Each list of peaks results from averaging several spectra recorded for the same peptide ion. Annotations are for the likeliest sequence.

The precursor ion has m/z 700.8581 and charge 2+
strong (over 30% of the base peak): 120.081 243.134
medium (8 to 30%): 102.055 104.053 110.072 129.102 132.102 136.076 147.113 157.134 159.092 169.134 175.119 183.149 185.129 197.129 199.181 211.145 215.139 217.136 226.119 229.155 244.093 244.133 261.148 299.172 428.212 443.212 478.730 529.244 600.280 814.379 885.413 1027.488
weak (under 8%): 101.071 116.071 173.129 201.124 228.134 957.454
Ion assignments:
| m/z | ion |
|---|---|
| 132.102 | y1+ +L |
| 261.148 | y2+ +E |
| 185.129 | b2+ +AL |
| 299.172 | b3+ +N |
| 428.212 | b4+ +E |
| 814.379 | b8+ |
| 885.413 | b9+ +A |
| 1027.488 | b11+ +AA |
| 243.134 | y2-H2O+ |
| 157.134 | a2+ |
| 529.244 | internal-PSAMAA |
| 102.055 | immonium E |
| 104.053 | immonium M |
| 244.133 | y2-H2O+ isotope |
Possible sequences: {"ALNEPSAMAAALEL": "secure, 99%"}
Mods: none
Elemental formula: C60H101N15O21S
Matched intensity: 46%
Bonds covered: 8 of 13

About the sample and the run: Organism: Escherichia coli. Fragmentation was done with HCD.